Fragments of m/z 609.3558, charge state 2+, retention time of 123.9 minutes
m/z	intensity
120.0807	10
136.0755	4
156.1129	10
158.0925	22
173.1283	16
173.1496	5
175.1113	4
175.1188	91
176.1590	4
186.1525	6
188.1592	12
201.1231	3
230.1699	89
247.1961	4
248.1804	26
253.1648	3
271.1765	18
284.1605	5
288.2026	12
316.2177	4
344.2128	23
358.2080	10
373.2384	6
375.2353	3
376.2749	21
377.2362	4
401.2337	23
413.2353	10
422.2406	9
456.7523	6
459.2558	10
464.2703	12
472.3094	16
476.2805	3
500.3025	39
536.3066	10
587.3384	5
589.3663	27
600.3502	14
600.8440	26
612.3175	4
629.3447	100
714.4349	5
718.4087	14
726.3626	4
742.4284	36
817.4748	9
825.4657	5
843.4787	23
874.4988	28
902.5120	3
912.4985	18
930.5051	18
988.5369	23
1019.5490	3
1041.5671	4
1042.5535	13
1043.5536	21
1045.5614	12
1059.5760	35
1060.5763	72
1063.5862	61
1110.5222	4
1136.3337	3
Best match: [+229.1629]-NGVELTSLR (secure)
Chemical formula: C49[13C]4H93N14[15N]O17
Calculated mass: 1216.6978 Da
Mass error: -0.7 ppm
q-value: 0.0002
Taxon: Homo sapiens
Fragment annotation: 175.12 -> y1; 288.20 -> y2; 375.24 -> y3; 476.28 -> y4; 589.37 -> y5; 718.41 -> y6; 817.47 -> y7; 874.50 -> y8; 344.21 -> b1; 401.23 -> b2; 500.30 -> b3; 629.34 -> b4; 742.43 -> b5; 843.48 -> b6; 930.51 -> b7; 158.09 -> y1-NH3; 271.18 -> y2-NH3; 358.21 -> y3-NH3; 459.26 -> y4-NH3; 612.32 -> b4-NH3; 825.47 -> b6-H2O; 912.50 -> b7-H2O; 316.22 -> a1; 373.24 -> a2; 472.31 -> a3; 714.43 -> a5; 902.51 -> a7; 600.35 -> prec-H2O++; 600.84 -> prec-NH3++; 173.13 -> int. SL-CO; 201.12 -> int. SL; 230.17 -> intact tag

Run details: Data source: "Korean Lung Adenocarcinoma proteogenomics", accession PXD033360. The sample comes from Homo sapiens. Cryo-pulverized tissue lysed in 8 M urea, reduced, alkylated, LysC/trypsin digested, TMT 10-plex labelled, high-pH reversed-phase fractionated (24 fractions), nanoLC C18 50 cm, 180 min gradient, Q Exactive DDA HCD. Experimental condition: material: lung tissue; clinical group: never-smoker lung adenocarcinoma without EGFR or ALK alteration; extract: tryptic peptides, high-pH reversed-phase fraction, global proteome; fraction: 13. For digestion, trypsin was used. The peptide ions were fragmented by HCD; the mass spectrometer was Q Exactive.